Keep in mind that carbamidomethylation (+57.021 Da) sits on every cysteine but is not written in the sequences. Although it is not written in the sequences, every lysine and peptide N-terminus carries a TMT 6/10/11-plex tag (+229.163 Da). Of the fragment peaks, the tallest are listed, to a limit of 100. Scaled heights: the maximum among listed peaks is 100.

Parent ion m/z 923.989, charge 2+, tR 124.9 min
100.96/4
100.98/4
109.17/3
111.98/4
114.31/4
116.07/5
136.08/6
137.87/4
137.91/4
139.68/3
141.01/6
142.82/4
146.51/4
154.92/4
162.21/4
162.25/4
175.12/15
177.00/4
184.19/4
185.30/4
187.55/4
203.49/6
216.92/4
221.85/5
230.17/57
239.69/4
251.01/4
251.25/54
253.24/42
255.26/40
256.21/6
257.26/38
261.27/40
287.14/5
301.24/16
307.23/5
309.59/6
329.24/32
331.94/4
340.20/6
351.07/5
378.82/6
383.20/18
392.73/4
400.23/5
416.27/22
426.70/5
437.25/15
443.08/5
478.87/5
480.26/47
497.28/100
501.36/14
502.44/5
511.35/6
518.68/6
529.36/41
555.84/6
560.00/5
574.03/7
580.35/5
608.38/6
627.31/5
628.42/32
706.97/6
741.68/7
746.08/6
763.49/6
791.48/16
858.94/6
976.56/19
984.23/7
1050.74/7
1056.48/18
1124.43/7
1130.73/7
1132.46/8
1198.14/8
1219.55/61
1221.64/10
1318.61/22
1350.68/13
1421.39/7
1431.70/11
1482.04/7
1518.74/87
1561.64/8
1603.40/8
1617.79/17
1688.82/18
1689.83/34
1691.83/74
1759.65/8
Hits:
#1 VSLVYGQMNEPPGAR: 99%
Formula: C78[13C]4H132N21[15N]O24S; Bonds covered: 10 of 14; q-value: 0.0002; Protein match: ATP synthase subunit beta (MGAL_10B034457, A0A8B6H7T7); Residues: 291-305; Neutral mass: 1845.963 Da
Ions assigned: y5 at 497.28, y14 at 1518.74, y11 at 1219.55, intact tag at 230.17, y5-NH3 at 480.26, b3 at 529.36, b4 at 628.42, b1 at 329.24, y12 at 1318.61, b2 at 416.27, b7 at 976.56, y10 at 1056.48, y4-NH3 at 383.20, b5 at 791.48, a1 at 301.24, y1 at 175.12, a3 at 501.36, b10 at 1350.68, y13 at 1431.70, b9 at 1221.64, imm Y at 136.08, b3-H2O at 511.35, a5 at 763.49, y4 at 400.23

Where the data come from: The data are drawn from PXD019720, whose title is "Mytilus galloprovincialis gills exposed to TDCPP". The sample is from Mytilus galloprovincialis. Sample conditions: run type: fraction series; material: gills; mixed conditions: control, solvent control (acetone) and TDCPP 10 µg/L at 7 and 28 days; extract: high pH reversed-phase peptide fraction; fraction: fraction 6. Protease: trypsin. The peptides were measured on LTQ Orbitrap Elite.